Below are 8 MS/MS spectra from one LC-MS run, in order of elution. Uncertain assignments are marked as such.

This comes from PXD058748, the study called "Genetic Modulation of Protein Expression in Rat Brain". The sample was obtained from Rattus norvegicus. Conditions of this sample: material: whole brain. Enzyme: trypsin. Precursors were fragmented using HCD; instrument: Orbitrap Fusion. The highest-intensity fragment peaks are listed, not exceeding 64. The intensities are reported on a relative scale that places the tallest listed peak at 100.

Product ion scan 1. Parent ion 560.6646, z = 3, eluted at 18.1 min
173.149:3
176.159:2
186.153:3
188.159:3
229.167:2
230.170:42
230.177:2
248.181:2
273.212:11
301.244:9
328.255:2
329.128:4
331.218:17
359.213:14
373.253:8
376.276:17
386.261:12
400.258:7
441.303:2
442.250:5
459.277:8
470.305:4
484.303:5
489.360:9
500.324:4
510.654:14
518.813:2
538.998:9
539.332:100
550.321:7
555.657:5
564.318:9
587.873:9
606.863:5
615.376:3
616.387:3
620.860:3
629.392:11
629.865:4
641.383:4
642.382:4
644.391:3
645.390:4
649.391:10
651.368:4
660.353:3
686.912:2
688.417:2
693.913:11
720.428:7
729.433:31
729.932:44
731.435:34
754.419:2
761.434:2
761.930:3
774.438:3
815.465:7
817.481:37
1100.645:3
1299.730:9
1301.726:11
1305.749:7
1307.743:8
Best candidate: (+229.16)-EM(+15.99)K(+229.16)PAC(+57.02)IK(+229.16)
Posterior probability: 0.99
Precursor mass error: +0.1 ppm | From protein: Mitochondrial Rho GTPase (Rhot1, A1L1L6) | Residues whose order the peaks leave open: none
Peak assignments:
- tag ion, 230.170
- a1, 331.218
- b1, 359.213
- y1, 376.276
- b2-64, 442.250
- y2, 489.360
- prec-64^3, 539.332
- y6^2, 587.873
- y3, 649.391
- y4, 720.428
- y5, 817.481

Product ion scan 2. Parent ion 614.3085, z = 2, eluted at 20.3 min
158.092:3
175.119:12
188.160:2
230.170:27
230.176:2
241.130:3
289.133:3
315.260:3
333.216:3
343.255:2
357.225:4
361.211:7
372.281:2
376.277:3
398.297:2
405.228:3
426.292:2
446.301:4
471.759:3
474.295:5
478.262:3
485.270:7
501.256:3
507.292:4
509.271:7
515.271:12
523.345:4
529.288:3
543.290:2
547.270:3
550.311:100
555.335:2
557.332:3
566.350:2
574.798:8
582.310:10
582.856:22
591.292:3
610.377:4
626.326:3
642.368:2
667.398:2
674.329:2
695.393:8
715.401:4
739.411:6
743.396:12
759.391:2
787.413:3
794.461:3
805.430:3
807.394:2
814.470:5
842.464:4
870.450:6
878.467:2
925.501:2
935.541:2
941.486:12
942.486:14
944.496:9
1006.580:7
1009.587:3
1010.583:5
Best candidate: (+229.16)-MLM(+15.99)GEVM(+15.99)R
Posterior probability: 0.70
Other candidates: (+229.16)-M(+15.99)LM(+15.99)GEVMR (prob. 0.20)
From protein: V-type proton ATPase subunit D (Atp6v1d, A0A8I6A161)
Peak assignments (first sequence):
- y1-17, 158.092
- y1, 175.119
- tag ion, 230.170
- a1, 333.216
- y3-64, 357.225
- b1, 361.211
- a2, 446.301
- b2, 474.295
- y5-64, 543.290
- b3-64, 557.332
- prec-64^2, 582.310
- b5-64, 743.396
- b5, 807.394
- b6-64, 842.464

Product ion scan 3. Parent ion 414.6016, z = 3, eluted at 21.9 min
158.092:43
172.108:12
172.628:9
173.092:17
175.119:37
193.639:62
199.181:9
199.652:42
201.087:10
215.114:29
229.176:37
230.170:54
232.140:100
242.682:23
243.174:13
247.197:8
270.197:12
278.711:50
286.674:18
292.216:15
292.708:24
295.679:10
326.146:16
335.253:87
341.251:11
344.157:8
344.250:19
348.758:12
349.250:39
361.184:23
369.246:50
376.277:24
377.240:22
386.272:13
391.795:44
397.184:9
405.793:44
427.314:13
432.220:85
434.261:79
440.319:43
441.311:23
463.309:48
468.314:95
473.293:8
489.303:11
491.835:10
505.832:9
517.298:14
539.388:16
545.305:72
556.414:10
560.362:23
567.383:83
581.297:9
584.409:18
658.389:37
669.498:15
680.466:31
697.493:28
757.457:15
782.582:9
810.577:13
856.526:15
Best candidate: (+229.16)-RVVLLAEGR
Posterior probability: 0.99
Precursor mass error: +0.9 ppm | From protein: S-adenosylhomocysteine hydrolase-like protein 1 (Ahcyl1, B5DFN2) | Residues whose order the peaks leave open: none
Peak assignments:
- y1-17, 158.092
- internal AE-28, 173.092
- y1, 175.119
- b1^2, 193.639
- internal AE, 201.087
- y2-17, 215.114
- tag ion, 230.170
- y2, 232.140
- b2^2, 243.174
- b3^2, 292.708
- y3-17, 344.157
- b4^2, 349.250
- y3, 361.184
- b1, 386.272
- b5^2, 405.793
- y4, 432.220
- b6^2, 441.311
- b2-17, 468.314
- b7^2, 505.832
- y5, 545.305
- a3, 556.414
- b3-17, 567.383
- b3, 584.409
- y6, 658.389
- a4, 669.498
- b4-17, 680.466
- b4, 697.493
- y7, 757.457
- a5, 782.582
- b5, 810.577
- y8, 856.526

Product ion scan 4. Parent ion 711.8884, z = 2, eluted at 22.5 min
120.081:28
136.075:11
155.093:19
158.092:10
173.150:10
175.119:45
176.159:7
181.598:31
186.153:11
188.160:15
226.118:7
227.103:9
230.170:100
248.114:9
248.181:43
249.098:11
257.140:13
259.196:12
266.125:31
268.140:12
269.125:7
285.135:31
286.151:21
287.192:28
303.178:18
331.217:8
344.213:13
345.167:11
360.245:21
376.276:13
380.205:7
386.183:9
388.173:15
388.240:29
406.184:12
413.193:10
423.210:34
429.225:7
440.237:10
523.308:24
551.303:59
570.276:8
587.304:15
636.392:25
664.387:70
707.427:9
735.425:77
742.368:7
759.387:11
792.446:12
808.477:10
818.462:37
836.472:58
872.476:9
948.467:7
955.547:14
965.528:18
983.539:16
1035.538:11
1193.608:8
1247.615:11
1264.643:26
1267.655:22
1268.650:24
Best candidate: (+229.16)-GTYLATFHQR
Posterior probability: 0.99
Precursor mass error: +0.3 ppm | From protein: Eukaryotic translation initiation factor 3 subunit B (Eif3b, Q4G061) | Residues whose order the peaks leave open: none
Peak assignments:
- immonium F, 120.081
- immonium Y, 136.075
- y1-17, 158.092
- y1, 175.119
- tag ion, 230.170
- internal FH-28, 257.140
- a1, 259.196
- internal HQ, 266.125
- internal FH, 285.135
- y2-17, 286.151
- b1, 287.192
- y2, 303.178
- a2, 360.245
- internal TFH, 386.183
- b2, 388.240
- internal FHQ, 413.193
- y3-17, 423.210
- y3, 440.237
- a3, 523.308
- b3, 551.303
- y4-17, 570.276
- y4, 587.304
- a4, 636.392
- b4, 664.387
- a5, 707.427
- b5, 735.425
- y6-17, 742.368
- y6, 759.387
- a6, 808.477
- b6-18, 818.462
- b6, 836.472
- y7, 872.476
- a7, 955.547
- b7-18, 965.528
- b7, 983.539
- y8, 1035.538

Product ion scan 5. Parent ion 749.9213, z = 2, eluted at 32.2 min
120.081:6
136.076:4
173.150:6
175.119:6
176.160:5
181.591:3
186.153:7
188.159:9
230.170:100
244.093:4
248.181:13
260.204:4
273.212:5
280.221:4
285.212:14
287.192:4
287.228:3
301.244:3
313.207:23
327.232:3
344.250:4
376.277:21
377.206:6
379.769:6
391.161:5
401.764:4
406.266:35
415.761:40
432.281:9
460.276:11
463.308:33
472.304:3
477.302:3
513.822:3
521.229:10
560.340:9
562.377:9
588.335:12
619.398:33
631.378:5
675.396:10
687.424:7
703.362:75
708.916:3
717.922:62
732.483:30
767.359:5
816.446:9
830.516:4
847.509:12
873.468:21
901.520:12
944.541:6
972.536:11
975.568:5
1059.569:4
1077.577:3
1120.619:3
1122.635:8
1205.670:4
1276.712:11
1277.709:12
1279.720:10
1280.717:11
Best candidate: (+229.16)-M(+15.99)FQDIGVSK(+229.16)
Posterior probability: 0.99
Precursor mass error: +0.9 ppm | From protein: Cullin-1 (Cul1, A0A8I5Y0H0) | Residues whose order the peaks leave open: none
Peak assignments:
- immonium F, 120.081
- tag ion, 230.170
- y1, 376.277
- b1, 377.206
- internal FQD, 391.161
- b2-64, 460.276
- y2, 463.308
- y3, 562.377
- b3-64, 588.335
- y4, 619.398
- b4-64, 703.362
- prec-64^2, 717.922
- y5, 732.483
- b4, 767.359
- b5-64, 816.446
- y6, 847.509
- b6-64, 873.468
- b7-64, 972.536
- y7, 975.568
- b8-64, 1059.569
- y8, 1122.635

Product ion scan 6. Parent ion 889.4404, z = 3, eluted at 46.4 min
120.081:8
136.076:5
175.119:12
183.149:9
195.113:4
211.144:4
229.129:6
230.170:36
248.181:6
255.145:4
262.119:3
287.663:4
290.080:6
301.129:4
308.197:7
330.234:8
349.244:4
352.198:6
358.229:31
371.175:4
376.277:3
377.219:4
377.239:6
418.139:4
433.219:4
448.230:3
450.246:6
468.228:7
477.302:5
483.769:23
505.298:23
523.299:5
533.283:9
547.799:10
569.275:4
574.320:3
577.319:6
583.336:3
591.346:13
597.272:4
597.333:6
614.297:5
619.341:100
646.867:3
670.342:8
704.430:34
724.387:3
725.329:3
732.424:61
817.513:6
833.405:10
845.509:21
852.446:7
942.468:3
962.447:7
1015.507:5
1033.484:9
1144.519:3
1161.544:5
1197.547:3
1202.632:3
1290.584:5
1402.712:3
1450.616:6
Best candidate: (+229.16)-QFNLIPPIC(+57.02)EQAEYHM(+15.99)FQR
Posterior probability: 0.90
Precursor mass error: +0.4 ppm | From protein: Voltage-gated potassium channel subunit beta-2 (Kcnab2, P62483) | Residues whose order the peaks leave open: P6-M16, F17-Q18
Peak assignments:
- immonium F, 120.081
- immonium Y, 136.076
- y1, 175.119
- internal IP-28, 183.149
- internal PP, 195.113
- internal IP, 211.144
- tag ion, 230.170
- internal FN, 262.119
- internal C(+57.02)E, 290.080
- internal YH, 301.129
- internal IPP, 308.197
- a1, 330.234
- b1, 358.229
- internal PIC(+57.02), 371.175
- internal C(+57.02)EQ, 418.139
- y3-17, 433.219
- y3, 450.246
- internal PPIC(+57.02), 468.228
- a2, 477.302
- b2, 505.298
- y4-64, 533.283
- a3, 591.346
- internal PPIC(+57.02)E, 597.272
- b3, 619.341
- y5-64, 670.342
- a4, 704.430
- internal PPIC(+57.02)EQ, 725.329
- b4, 732.424
- a5, 817.513
- y6-64, 833.405
- b5, 845.509
- y7-64, 962.447
- y8-64, 1033.484
- y9-64, 1161.544
- y10-64, 1290.584
- y11-64, 1450.616

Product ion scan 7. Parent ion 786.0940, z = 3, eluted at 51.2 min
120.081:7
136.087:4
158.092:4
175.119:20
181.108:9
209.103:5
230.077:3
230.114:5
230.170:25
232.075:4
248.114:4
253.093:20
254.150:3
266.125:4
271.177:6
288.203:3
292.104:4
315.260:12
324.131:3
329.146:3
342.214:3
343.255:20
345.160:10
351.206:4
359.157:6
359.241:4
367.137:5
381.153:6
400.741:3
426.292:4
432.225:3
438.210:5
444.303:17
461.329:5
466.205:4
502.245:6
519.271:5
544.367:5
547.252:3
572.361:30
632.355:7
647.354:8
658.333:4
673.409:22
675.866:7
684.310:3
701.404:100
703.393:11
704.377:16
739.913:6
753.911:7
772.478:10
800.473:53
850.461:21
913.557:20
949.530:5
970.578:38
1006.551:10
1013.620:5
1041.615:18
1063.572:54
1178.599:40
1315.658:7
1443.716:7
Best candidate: (+229.16)-ITQEVLGAHDGGVFALC(+57.02)ALR
Posterior probability: 0.99
Precursor mass error: +1.3 ppm | From protein: Echinoderm microtubule-associated protein-like 2 (Eml2, Q6P6T4) | Residues whose order the peaks leave open: none
Peak assignments:
- immonium F, 120.081
- y1-17, 158.092
- y1, 175.119
- internal AH-28, 181.108
- internal AH, 209.103
- internal DGG, 230.077
- internal TQ, 230.114
- tag ion, 230.170
- internal C(+57.02)A, 232.075
- internal HD, 253.093
- internal GAH, 266.125
- y2-17, 271.177
- y2, 288.203
- a1, 315.260
- internal AHD, 324.131
- internal DGGV, 329.146
- y3-17, 342.214
- b1, 343.255
- internal ALC(+57.02), 345.160
- internal TQE, 359.157
- y3, 359.241
- internal HDGG, 367.137
- internal GAHD, 381.153
- b2-18, 426.292
- b2, 444.303
- y4-17, 502.245
- y4, 519.271
- a3, 544.367
- b3, 572.361
- y5, 632.355
- b10^2, 647.354
- y12^2, 658.333
- a4, 673.409
- b11^2, 675.866
- b4, 701.404
- y6, 703.393
- b12^2, 704.377
- b13^2, 753.911
- a5, 772.478
- b5, 800.473
- y7, 850.461
- b6, 913.557
- y8, 949.530
- b7, 970.578
- y9, 1006.551
- a8, 1013.620
- b8, 1041.615
- y10, 1063.572
- y11, 1178.599
- y12, 1315.658
- y14, 1443.716

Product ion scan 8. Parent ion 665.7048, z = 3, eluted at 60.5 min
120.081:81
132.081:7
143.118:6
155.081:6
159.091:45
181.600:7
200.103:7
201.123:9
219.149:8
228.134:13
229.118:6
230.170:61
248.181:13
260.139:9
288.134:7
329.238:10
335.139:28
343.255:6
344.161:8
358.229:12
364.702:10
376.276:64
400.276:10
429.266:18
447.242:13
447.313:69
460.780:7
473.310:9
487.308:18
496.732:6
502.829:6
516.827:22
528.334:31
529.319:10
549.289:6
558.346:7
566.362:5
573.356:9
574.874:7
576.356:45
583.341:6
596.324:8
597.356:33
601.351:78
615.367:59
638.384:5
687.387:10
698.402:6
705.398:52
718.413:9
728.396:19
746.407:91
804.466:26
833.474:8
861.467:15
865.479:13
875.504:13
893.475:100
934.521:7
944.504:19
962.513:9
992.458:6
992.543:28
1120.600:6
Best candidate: (+229.16)-QAVSMFVQAVEEAK(+229.16)
Posterior probability: 0.99
Precursor mass error: +0.7 ppm | From protein: Alpha-aminoadipic semialdehyde dehydrogenase (Aldh7a1, Q64057) | Residues whose order the peaks leave open: none
Peak assignments:
- immonium F, 120.081
- internal QA, 200.103
- internal VE-28, 201.123
- internal VQ, 228.134
- internal VE, 229.118
- tag ion, 230.170
- b1, 358.229
- y1, 376.276
- b2, 429.266
- y2, 447.313
- b3, 528.334
- y3-18, 558.346
- y3, 576.356
- b4-18, 597.356
- b4, 615.367
- y4-18, 687.387
- y4, 705.398
- a5, 718.413
- b5-18, 728.396
- b5, 746.407
- y5, 804.466
- a6, 865.479
- y6, 875.504
- b6, 893.475
- b7, 992.543
- b8, 1120.600